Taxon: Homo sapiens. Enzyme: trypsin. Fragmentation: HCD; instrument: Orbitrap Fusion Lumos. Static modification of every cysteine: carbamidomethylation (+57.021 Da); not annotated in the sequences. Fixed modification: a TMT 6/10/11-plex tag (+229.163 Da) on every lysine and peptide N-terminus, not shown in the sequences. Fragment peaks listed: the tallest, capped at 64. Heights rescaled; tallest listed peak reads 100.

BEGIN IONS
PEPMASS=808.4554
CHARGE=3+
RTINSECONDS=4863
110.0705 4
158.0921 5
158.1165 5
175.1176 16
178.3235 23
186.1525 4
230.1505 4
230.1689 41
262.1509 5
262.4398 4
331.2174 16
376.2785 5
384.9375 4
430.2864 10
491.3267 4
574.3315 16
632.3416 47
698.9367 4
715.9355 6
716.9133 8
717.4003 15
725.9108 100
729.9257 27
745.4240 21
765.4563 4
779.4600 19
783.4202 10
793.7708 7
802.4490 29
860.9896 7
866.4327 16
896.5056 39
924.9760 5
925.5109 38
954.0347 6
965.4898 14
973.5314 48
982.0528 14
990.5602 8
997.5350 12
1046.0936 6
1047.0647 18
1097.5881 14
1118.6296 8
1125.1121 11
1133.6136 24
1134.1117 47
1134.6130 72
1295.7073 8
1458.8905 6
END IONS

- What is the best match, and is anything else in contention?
  TVSDLIDQKVYELQASR
ID confidence: 0.99

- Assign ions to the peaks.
  175.1176 -> y1 +R, 262.1509 -> y2 +S, 574.3315 -> y5 +LQA, 866.4327 -> y7 +YE, 965.4898 -> y8 +V, 725.9108 -> y10++ +QK, 783.4202 -> y11++ +D, 896.5056 -> y13++ +LI, 997.5350 -> y15++ +SD, 1047.0647 -> y16++ +V, 331.2174 -> b1 +T, 430.2864 -> b2 +V, 632.3416 -> b4 +SD, 745.4240 -> b5 +L, 973.5314 -> b7 +ID, 729.9257 -> b9++ +QK, 779.4600 -> b10++ +V, 860.9896 -> b11++ +Y, 925.5109 -> b12++ +E, 982.0528 -> b13++ +L, 1046.0936 -> b14++ +Q, 1125.1121 -> b16++ +AS, 158.0921 -> y1-NH3, 716.9133 -> y10-H2O++, 717.4003 -> y10-NH3++, 802.4490 -> prec-H2O+++, 230.1689 -> cleaved tag